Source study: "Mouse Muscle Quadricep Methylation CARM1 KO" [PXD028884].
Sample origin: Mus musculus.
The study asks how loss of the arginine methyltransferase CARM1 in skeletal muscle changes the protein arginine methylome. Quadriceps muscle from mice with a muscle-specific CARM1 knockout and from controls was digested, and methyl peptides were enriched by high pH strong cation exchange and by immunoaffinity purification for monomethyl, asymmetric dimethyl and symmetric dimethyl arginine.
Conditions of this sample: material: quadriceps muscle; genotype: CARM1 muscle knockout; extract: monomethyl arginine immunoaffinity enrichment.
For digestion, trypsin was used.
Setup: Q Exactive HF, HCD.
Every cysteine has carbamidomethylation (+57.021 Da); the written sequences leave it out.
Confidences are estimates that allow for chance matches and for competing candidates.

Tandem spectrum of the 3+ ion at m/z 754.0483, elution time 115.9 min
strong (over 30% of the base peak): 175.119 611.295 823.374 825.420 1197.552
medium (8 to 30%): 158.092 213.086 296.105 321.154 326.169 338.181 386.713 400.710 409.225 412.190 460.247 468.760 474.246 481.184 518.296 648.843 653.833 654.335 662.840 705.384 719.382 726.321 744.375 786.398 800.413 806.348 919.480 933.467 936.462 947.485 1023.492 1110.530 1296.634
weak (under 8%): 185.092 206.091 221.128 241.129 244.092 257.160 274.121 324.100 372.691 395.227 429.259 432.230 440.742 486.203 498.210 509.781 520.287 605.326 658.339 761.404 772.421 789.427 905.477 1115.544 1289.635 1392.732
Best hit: SR[Methyl]GR[Methyl]GFQFVSSSLPDICYR
Probability correct: 65%
Also possible: something else (confidence 35%)
Peak labels:
- 158.092: b3++
- 175.119: y1
- 185.092: PD-CO internal
- 213.086: PD internal
- 241.129: b2-NH3
- 274.121: IC internal
- 296.105: CY-CO internal
- 321.154: y2-NH3
- 324.100: CY internal
- 326.169: LPD internal
- 338.181: y2
- 400.710: b7-NH3++
- 409.225: b7++
- 412.190: y6++
- 474.246: b8-NH3++
- 481.184: y3-NH3
- 486.203: PDIC internal
- 498.210: y3
- 611.295: y4
- 653.833: b12-H2O++
- 654.335: b12-H2O++ M+1
- 662.840: b12++
- 719.382: b13++
- 726.321: y5
- 800.413: b7-NH3
- 806.348: y6-NH3
- 823.374: y6
- 825.420: b15++
- 936.462: y7
- 947.485: b8-NH3
- 1023.492: y8
- 1110.530: y9
- 1197.552: y10
- 1296.634: y11